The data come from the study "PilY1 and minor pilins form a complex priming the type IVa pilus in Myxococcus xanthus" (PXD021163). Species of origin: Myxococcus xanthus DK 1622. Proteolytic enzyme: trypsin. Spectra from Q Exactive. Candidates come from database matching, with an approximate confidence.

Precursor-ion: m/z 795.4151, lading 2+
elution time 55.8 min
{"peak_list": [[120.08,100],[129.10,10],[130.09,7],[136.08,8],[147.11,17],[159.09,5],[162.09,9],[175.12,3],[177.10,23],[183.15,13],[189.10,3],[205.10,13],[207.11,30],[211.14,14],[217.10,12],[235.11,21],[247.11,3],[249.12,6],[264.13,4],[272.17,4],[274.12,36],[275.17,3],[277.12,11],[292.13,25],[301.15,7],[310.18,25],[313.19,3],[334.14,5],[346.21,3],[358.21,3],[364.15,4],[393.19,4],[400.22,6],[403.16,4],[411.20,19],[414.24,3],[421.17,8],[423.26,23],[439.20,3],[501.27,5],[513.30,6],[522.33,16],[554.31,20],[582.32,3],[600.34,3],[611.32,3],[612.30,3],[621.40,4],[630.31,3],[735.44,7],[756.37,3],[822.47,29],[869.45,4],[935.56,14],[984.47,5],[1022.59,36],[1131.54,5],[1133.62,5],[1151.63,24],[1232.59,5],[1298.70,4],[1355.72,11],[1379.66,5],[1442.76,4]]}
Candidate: FSGFESLSNVVLYK
Certainty: 0.99
Not ruled out: none
Elemental formula: C75H112N16O22 | Precursor error: +1.2 ppm | Intensity explained: 80% | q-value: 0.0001 | Observed mass: 1588.816 Da
Fragment assignments:
147.11 y1
310.18 y2
423.26 y3
522.33 y4
621.40 y5
735.44 y6
822.47 y7
935.56 y8
1022.59 y9
1151.63 y10
1298.70 y11
1355.72 y12
1442.76 y13
235.11 b2
292.13 b3
439.20 b4
129.10 y1-H2O
130.09 y1-NH3
1133.62 y10-H2O
217.10 b2-H2O
274.12 b3-H2O
207.11 a2
264.13 a3
411.20 a4
177.10 internal-GF-CO
205.10 internal-GF
249.12 internal-FE-CO
277.12 internal-FE
301.15 internal-SNV
313.19 internal-NVV
334.14 internal-GFE
364.15 internal-FES
400.22 internal-SNVV
421.17 internal-SGFE
120.08 immonium F
136.08 immonium Y